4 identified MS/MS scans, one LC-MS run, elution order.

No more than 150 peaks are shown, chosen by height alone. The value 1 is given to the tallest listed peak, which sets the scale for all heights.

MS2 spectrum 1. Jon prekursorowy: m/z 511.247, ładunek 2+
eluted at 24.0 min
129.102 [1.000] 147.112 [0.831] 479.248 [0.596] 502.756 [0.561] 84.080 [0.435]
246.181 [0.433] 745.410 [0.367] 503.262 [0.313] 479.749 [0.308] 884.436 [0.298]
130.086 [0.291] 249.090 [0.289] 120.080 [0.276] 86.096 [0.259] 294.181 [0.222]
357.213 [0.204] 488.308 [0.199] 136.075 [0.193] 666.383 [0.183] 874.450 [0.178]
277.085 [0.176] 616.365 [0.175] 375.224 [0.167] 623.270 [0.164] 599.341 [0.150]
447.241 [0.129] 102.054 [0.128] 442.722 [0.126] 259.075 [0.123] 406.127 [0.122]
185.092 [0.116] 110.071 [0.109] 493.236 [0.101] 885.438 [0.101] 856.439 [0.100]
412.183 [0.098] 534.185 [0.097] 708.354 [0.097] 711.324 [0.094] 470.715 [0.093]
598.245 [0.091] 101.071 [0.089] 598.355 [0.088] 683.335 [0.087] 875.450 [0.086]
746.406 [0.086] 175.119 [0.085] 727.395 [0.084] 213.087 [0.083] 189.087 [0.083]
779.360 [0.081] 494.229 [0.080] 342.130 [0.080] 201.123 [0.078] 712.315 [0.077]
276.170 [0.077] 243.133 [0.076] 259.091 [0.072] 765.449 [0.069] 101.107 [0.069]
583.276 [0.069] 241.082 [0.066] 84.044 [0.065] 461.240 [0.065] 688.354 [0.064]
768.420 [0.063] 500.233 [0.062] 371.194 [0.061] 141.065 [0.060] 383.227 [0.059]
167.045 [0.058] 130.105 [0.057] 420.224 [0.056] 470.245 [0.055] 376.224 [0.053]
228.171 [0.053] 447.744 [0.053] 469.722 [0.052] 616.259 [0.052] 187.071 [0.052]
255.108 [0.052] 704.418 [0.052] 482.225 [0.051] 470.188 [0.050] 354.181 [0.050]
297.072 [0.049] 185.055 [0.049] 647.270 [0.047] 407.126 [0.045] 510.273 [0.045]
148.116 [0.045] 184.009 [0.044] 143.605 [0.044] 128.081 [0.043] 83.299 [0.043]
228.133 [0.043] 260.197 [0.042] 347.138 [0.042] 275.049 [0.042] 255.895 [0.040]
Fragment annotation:
147.112,y1
246.181,y2
375.224,y3
488.308,y4
616.365,y5
745.410,y6
874.450,y7
277.085,b2
406.127,b3
534.185,b4
647.270,b5
129.102,y1-H2O
130.086,y1-NH3
228.171,y2-H2O
357.213,y3-H2O
598.355,y5-H2O
599.341,y5-NH3
727.395,y6-H2O
856.439,y7-H2O
213.087,b2-CH4SO
259.075,b2-H2O
342.130,b3-CH4SO
470.188,b4-CH4SO
583.276,b5-CH4SO
712.315,b6-CH4SO
249.090,a2
479.248,prec-CH4SO++
371.194,EQI internal
500.233,EEQI internal
84.044,imm E-H2O
84.080,imm K-NH3
86.096,imm L/I
101.071,imm Q
101.107,imm K
102.054,imm E
130.105,y1-H2O isotope
148.116,y1 isotope
376.224,y3 isotope
479.749,prec-CH4SO++ isotope
746.406,y6 isotope
875.450,y7 isotope
Putative peptide: M(+15.99)EEQIEVK 0.99
Backbone bonds with an ion: 7 of 7
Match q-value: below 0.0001

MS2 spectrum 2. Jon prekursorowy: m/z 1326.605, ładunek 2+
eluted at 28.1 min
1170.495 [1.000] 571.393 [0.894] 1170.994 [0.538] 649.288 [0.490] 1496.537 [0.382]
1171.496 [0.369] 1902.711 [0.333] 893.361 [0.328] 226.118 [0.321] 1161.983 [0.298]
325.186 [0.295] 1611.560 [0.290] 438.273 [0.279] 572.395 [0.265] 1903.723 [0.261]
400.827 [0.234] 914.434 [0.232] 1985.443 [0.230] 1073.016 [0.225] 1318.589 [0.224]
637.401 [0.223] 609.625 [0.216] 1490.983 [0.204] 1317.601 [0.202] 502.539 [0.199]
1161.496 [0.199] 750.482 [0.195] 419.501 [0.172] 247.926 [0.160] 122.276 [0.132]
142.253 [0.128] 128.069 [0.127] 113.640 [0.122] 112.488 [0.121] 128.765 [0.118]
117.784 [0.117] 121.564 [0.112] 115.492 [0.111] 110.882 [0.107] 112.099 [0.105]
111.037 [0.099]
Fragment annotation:
649.288,y6
893.361,y8
1496.537,y14
1611.560,y15
1902.711,y17
1170.495,y21++
637.401,b6
750.482,b7
1161.496,y21-H2O++
1161.983,y21-NH3++
1317.601,prec-H2O++
226.118,PQ internal
325.186,PQV internal
438.273,LPQV internal
1170.994,y21++ isotope
1171.496,y21++ 2nd isotope
1903.723,y17 isotope
Putative peptide: AKLPQVIYKDNSGDDDEDSGNSER 0.90
Backbone bonds with an ion: 7 of 23
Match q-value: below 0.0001

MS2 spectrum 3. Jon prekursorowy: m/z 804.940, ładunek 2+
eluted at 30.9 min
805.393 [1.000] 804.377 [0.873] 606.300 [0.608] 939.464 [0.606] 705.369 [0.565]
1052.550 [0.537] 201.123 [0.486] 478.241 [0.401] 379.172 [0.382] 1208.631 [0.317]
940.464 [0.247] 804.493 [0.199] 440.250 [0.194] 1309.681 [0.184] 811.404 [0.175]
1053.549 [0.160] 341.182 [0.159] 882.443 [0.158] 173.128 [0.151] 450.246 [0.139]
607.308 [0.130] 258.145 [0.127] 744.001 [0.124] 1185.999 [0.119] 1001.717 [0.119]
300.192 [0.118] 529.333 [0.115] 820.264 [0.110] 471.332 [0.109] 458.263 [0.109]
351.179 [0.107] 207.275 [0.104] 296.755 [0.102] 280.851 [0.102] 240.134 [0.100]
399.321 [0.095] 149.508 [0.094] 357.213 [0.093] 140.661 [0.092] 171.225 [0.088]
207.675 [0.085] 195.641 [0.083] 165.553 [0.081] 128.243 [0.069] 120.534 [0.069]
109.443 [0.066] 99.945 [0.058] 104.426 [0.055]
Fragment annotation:
811.404,y8
882.443,y9
939.464,y10
1052.550,y11
1208.631,y13
1309.681,y14
201.123,b2
300.192,b3
458.263,b5
440.250,b5-H2O
173.128,a2
240.134,VTG-H2O internal
258.145,VTG internal
357.213,VVTG internal
940.464,y10 isotope
1053.549,y11 isotope
Putative peptide: TVVTGVIGADAHAVGNK 0.99
Backbone bonds with an ion: 8 of 16
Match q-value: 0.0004
From protein: Glutamate mutase sigma subunit (glmS, A0A0H5B3J6)

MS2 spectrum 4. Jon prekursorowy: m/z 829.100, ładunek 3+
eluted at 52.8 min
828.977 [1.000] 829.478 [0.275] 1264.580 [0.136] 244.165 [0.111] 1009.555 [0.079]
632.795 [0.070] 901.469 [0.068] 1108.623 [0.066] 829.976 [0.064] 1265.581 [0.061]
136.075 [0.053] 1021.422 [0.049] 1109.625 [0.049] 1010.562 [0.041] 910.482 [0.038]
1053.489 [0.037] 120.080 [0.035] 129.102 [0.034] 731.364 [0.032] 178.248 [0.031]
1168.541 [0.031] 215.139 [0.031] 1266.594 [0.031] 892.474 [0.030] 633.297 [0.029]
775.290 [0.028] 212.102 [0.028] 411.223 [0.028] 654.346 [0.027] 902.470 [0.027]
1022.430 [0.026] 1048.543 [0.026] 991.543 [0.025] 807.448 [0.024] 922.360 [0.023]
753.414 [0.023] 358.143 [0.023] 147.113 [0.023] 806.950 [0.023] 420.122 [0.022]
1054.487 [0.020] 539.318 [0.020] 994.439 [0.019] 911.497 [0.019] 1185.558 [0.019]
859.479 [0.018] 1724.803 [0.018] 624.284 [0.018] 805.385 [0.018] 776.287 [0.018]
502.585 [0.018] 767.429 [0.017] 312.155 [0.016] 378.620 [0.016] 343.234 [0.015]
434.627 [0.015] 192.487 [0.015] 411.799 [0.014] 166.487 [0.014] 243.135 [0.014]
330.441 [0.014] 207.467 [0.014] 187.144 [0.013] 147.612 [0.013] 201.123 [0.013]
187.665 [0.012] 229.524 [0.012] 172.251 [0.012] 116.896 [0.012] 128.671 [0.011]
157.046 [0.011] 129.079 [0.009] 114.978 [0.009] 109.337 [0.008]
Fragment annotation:
147.113,y1
244.165,y2
343.234,y3
1053.489,y9
1264.580,y11
632.795,y11++
243.135,b2
910.482,b8
1009.555,b9
1108.623,b10
129.102,y1-H2O
624.284,y11-NH3++
892.474,b8-H2O
991.543,b9-H2O
215.139,a2
212.102,PN internal
312.155,PVD internal
411.223,PVDV internal
120.080,imm F
633.297,y11++ isotope
1010.562,b9 isotope
1054.487,y9 isotope
1109.625,b10 isotope
1265.581,y11 isotope
1266.594,y11 2nd isotope
Putative peptide: ELLDKPVDVVLPNGFEDDFVPK 0.90
Backbone bonds with an ion: 9 of 21
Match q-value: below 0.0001

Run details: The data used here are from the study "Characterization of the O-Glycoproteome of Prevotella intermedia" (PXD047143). The sample originates from Prevotella intermedia ATCC 25611 = DSM 20706. Experimental condition: strain: ATCC 25611. The proteins were cleaved with trypsin. Tandem mass spectra were obtained on Orbitrap Fusion Lumos.